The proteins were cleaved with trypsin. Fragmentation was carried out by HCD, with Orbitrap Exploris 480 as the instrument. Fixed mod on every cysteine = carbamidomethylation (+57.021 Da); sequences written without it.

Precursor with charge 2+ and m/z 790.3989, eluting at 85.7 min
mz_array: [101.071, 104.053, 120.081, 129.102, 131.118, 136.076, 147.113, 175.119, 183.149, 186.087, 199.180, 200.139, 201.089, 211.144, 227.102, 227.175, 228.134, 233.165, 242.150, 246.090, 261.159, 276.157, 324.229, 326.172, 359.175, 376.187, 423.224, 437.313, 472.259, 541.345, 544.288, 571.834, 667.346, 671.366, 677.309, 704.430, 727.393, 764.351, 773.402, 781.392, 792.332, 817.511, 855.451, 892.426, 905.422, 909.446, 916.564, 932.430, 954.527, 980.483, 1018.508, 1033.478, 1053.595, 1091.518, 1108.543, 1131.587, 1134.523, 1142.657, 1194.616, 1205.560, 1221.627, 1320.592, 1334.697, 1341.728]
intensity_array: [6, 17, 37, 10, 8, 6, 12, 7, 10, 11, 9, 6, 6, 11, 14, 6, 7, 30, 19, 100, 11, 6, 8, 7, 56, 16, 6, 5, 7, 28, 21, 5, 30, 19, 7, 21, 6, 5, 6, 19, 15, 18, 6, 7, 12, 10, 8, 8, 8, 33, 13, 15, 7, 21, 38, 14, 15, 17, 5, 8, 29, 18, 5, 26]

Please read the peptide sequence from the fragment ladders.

The neutral mass of the precursor (m/z 790.3989, 2+) is 1578.783 Da.

Beginning at water plus a proton (19.018), read the y ions from the C-terminus:
y1 147.113: +128.095 = K
y2 276.157: +129.044 = E
y3 423.224: +147.067 = F
y5 667.346: +244.122 = a gap consistent with F + P, or L/I + M
y6 781.392: +114.046 = N
y7 909.446: +128.054 = Q
y8 980.483: +71.037 = A
y9 1108.543: +128.060 = Q
y10 1221.627: +113.084 = L/I
Last y ion to whole peptide (MH+): 358.16 = unidentified residues

Starting from a proton (1.007), the b series reads from the N-terminus:
b2 246.090: +245.083 = a gap consistent with M + N
b3 359.175: +113.085 = L/I
b4 472.259: +113.084 = L/I

Partial sequence: <245.083>LLQAQN<244.122>FEK. Leu and Ile weigh the same, so both are written L.

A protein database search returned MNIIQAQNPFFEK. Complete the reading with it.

MN accounts for the 245.083 gap (calc. 245.083).
PF accounts for the 244.122 gap (calc. 244.121).
The peptide's calculated mass is 1578.786 Da.

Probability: 0.99
Peak assignments:
101.07	immonium Q
104.05	immonium M
120.08	immonium F
129.10	y1-H2O
147.11	y1
199.18	II-CO internal
200.14	NI-CO internal
227.18	II internal
228.13	NI internal
242.15	IQ internal
246.09	b2
276.16	y2
359.18	b3
423.22	y3
472.26	b4
667.35	y5
781.39	y6
892.43	y7-NH3
909.45	y7
980.48	y8
1091.52	y9-NH3
1108.54	y9
1221.63	y10
Probably mixed in: AEIQGDKIVVSSPEVLYPVAVR (3+, m/z 790.44): y1 175.12, b2 201.09, y5 541.35, b8 855.45, y8 916.56, b9 954.53, b10 1053.60, y10 1142.66